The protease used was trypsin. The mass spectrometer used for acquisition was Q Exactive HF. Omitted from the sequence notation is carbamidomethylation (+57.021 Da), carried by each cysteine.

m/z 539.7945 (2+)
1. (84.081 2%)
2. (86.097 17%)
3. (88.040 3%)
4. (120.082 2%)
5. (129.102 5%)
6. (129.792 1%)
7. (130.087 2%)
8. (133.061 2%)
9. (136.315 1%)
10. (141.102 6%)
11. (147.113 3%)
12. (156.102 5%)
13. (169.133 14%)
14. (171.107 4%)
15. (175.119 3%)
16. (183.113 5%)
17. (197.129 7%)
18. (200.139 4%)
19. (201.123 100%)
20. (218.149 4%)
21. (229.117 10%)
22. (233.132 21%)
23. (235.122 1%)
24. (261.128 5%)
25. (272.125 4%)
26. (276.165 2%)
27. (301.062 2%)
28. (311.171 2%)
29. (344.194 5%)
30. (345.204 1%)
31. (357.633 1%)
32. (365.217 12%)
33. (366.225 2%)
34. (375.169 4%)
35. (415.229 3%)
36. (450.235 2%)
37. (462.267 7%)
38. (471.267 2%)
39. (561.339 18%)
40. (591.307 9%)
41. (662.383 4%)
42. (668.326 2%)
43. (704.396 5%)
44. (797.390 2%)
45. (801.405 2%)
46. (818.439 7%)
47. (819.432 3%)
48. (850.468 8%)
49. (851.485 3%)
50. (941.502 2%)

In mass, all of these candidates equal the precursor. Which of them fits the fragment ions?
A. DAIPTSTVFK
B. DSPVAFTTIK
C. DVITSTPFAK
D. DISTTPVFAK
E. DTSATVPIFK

The answer is D.

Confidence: secure
Matched peaks: 84.08 is K-NH3 immonium; 86.10 is L/I immonium; 88.04 is a1; 120.08 is F immonium; 129.10 is y1-H2O; 130.09 is y1-NH3; 147.11 is y1; 169.13 is internal PV-CO; 197.13 is internal PV; 200.14 is y2-H2O; 201.12 is a2; 218.15 is y2; 229.12 is b2; 344.19 is internal PVF; 365.22 is y3; 561.34 is y5; 662.38 is y6; 850.47 is y8
Probably mixed in: M(ox)INIESVTR/2 at m/z 539.78, with 175.12 is y1; 261.13 is b2; 276.17 is y2; 375.17 is b3; 462.27 is y4; 591.31 is y5; 704.40 is y6; 818.44 is y7